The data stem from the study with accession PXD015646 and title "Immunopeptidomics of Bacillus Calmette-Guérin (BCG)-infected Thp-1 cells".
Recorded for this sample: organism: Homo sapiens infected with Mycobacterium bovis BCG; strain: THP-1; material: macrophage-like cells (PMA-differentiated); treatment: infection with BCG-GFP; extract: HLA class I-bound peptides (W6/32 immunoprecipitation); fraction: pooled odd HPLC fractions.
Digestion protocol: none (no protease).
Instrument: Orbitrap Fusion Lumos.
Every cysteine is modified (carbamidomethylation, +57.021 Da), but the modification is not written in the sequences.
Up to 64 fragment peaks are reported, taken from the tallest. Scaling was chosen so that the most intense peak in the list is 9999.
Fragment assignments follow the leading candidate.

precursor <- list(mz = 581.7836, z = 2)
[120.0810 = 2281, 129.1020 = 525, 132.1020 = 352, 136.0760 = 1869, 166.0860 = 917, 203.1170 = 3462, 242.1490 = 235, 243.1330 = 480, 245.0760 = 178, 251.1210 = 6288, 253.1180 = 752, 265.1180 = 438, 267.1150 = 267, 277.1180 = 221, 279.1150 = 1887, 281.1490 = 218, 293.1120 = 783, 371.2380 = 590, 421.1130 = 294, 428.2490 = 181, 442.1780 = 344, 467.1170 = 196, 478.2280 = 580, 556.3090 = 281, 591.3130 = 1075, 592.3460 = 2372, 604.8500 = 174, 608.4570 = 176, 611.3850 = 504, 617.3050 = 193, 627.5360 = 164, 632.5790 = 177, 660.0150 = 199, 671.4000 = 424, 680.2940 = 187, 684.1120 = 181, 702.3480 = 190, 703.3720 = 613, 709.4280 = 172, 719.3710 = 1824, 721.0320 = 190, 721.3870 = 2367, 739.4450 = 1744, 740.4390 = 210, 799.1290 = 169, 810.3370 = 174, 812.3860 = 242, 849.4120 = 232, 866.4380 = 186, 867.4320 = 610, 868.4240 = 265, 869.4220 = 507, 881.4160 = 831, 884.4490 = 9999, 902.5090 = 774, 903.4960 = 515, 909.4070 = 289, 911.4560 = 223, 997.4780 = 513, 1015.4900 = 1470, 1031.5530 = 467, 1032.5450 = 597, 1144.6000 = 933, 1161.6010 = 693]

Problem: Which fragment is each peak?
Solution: 166.09 y1; 592.35 y5; 721.39 y6; 884.45 y7; 1015.49 y8; 279.12 b2; 442.18 b3; 869.42 b7; 997.48 b8; 277.12 y2-NH3; 703.37 y6-H2O; 866.44 y7-H2O; 251.12 a2; 242.15 int LQ; 265.12 int YE-CO; 293.11 int YE; 428.25 int EGKL; 478.23 int YEGK; 120.08 Imm-F; 136.08 Imm-Y

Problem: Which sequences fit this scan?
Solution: FMYEGKLQF
P(correct): 0.99

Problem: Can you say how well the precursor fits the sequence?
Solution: Against the calculated m/z of 581.7837, the error is -0.2 ppm.

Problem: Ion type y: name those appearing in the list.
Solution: y1, y5, y6, y7 and y8.

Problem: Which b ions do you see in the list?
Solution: b2, b3, b7 and b8.

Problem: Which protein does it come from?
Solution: Zinc finger and BTB domain-containing protein 18 (ZBTB18, Q99592, Homo sapiens), residues 81 to 89.